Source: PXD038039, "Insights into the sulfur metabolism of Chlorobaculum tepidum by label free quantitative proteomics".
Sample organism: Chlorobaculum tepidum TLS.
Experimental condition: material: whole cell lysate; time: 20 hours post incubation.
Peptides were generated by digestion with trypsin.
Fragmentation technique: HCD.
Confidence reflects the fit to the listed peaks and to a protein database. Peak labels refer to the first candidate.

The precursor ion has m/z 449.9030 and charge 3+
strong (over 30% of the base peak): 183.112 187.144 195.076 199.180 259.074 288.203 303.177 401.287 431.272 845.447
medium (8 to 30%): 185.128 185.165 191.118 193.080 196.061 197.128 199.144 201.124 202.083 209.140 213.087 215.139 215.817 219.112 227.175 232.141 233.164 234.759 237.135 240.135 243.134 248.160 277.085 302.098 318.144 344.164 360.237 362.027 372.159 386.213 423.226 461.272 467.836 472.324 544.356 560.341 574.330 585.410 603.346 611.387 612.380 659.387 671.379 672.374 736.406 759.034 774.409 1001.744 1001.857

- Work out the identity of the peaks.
  y4: 431.272
b2-18: 259.074
y8: 845.447
b2: 277.085
y7: 774.409
y3: 360.237
y5: 544.356
b3-18: 372.159
y8^2: 423.226
y6: 659.387
b2-64: 213.087
ADD internal: 302.098

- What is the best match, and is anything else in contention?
  EM[+15.9949]ILADDIAGRK - confident, 99%

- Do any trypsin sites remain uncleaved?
  Cleavage did not occur after R11; the total is 1.

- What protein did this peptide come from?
  Pyruvate, phosphate dikinase (ppd, Q8KBV0), residues 621 to 632.